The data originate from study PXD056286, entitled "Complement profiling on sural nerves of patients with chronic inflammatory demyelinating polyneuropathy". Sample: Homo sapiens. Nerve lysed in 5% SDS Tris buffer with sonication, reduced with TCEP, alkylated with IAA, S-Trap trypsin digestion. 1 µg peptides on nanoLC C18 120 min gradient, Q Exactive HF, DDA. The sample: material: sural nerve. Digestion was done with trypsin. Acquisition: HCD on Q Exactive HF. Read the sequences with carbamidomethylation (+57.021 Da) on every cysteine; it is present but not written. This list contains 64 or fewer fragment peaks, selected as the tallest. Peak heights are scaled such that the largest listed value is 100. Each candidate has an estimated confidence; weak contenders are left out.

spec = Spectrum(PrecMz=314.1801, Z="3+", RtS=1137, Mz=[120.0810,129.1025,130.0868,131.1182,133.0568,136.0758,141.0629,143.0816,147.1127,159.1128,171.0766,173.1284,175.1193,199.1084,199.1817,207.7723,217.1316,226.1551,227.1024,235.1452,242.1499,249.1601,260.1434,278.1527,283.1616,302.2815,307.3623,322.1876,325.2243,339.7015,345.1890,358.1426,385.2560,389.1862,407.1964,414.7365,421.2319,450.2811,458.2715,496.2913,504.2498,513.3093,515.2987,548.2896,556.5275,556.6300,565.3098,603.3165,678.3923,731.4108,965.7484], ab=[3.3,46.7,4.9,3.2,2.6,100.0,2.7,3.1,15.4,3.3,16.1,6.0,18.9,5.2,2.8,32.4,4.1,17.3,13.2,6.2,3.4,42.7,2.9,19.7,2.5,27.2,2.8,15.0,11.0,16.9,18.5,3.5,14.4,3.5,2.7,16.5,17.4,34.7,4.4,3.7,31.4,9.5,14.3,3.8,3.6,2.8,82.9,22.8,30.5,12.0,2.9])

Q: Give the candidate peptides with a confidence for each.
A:
1. VYLN(+0.98)KFR | 0.99

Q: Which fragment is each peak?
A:
- 175.12: y1
- 322.19: y2
- 450.28: y3
- 565.31: y4
- 283.16: y4 2+
- 678.39: y5
- 339.70: y5 2+
- 421.23: y6 2+
- 217.13: y3-NH3 2+
- 548.29: y4-NH3
- 235.15: a2
- 120.08: immonium F
- 136.08: immonium Y

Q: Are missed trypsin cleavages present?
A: After K5; 1 in total.

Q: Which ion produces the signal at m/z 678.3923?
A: The signal at m/z 678.3923 is annotated y5: the last 5 residues (LNKFR), charge 1+.

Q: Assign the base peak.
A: m/z 136.0758, ion immonium Y, the immonium ion of tyrosine.